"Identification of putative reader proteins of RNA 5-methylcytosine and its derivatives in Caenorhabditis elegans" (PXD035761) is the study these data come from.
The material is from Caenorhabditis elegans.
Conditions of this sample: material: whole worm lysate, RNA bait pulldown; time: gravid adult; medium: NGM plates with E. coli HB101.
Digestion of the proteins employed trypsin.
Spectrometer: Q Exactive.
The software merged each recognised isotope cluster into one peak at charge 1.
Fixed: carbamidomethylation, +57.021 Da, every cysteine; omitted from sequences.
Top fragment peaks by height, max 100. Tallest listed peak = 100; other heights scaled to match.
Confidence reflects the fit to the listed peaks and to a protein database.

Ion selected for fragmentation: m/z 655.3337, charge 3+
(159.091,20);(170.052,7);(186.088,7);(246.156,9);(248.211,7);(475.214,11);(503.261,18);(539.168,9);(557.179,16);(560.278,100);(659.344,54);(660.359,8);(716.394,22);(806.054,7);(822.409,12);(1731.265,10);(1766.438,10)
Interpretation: SLMDLLKQEKMSQEQR, probability 35%
Observed mass: 1962.979 Da
Labelled peaks: b5 = 560.278, b11^2 = 659.344, b14-H2O^2 = 822.409